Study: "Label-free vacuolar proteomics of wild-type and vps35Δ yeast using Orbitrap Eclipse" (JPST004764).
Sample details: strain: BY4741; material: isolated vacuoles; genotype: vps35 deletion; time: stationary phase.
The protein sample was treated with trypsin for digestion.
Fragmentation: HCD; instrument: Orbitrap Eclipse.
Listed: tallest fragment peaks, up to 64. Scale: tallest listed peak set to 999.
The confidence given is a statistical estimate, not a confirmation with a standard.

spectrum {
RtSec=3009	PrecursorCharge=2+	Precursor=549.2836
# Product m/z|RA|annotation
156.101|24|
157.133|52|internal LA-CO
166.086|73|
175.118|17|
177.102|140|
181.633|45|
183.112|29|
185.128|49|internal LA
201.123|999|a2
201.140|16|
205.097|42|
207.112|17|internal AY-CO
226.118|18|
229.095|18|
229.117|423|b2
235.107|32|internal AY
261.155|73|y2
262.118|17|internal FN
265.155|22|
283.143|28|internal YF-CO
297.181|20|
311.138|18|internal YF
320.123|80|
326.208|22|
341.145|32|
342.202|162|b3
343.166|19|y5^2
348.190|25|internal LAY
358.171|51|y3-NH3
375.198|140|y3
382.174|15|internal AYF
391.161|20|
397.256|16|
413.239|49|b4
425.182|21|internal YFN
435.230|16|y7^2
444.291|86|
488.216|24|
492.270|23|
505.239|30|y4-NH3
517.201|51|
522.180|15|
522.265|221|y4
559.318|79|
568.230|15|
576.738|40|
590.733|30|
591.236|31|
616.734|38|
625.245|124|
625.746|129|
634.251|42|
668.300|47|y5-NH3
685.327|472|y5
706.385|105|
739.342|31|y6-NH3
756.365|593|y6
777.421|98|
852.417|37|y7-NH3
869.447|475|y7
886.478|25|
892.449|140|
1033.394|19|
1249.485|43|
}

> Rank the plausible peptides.
DILAYFNNK [very high, 99%]